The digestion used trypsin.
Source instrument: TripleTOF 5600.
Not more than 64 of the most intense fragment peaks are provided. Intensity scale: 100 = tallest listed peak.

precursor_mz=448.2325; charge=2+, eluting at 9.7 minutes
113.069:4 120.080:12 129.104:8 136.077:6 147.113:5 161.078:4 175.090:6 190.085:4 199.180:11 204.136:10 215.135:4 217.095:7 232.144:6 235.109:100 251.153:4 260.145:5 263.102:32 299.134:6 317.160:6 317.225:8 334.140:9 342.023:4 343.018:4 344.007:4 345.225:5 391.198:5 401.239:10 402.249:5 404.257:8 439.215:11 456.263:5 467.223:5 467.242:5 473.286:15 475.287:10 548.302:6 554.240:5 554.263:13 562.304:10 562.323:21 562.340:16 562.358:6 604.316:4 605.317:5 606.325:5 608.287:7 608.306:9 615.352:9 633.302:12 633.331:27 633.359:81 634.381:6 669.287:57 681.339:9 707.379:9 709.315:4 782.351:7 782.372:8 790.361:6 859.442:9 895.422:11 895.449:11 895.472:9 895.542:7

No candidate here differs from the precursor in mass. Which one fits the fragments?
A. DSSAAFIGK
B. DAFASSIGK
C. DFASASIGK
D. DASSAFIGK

The answer is C.

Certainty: 0.99
Peaks accounted for: [(120.080, "Imm-F"), (129.104, "y1-H2O"), (147.113, "y1"), (204.136, "y2"), (235.109, "a2"), (263.102, "b2"), (334.140, "b3"), (404.257, "y4"), (475.287, "y5"), (562.323, "y6"), (615.352, "y7-H2O"), (633.359, "y7"), (895.449, "parent")]